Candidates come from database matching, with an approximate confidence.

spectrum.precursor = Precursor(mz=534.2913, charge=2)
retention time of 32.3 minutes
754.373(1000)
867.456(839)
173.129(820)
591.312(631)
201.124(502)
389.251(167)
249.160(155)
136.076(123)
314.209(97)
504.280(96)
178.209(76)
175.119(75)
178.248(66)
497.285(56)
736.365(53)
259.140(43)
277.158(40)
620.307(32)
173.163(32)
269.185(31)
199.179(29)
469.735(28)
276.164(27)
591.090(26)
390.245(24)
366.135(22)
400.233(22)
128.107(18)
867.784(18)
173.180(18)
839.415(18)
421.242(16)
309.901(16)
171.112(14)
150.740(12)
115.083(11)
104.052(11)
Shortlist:
1. SLLYSDITR (almost certain, 99%)
Molecular formula: C47H78N12O16; Calculated monoisotopic mass: 1066.5659 Da; Mass error: +2.0 ppm; Backbone bonds with an ion: 7 of 8; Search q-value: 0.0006; Precursor neutral mass: 1066.568 Da; Order not shown by the fragments: S1-L2
Assignments:
m/z 136.08: Y immonium
m/z 173.13: a2
m/z 175.12: y1
m/z 201.12: b2
m/z 259.14: y2-17
m/z 276.16: y2
m/z 314.21: b3
m/z 389.25: y3
m/z 504.28: y4
m/z 591.31: y5
m/z 736.37: y6-18
m/z 754.37: y6
m/z 867.46: y7

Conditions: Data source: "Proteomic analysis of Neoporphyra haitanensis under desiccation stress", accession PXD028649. Species sampled: Pyropia haitanensis. Recorded for this sample: material: thalli; treatment: desiccation to 5% relative water content. The protein sample was treated with trypsin for digestion. Fragment spectra were generated by HCD and measured on Orbitrap Fusion Lumos.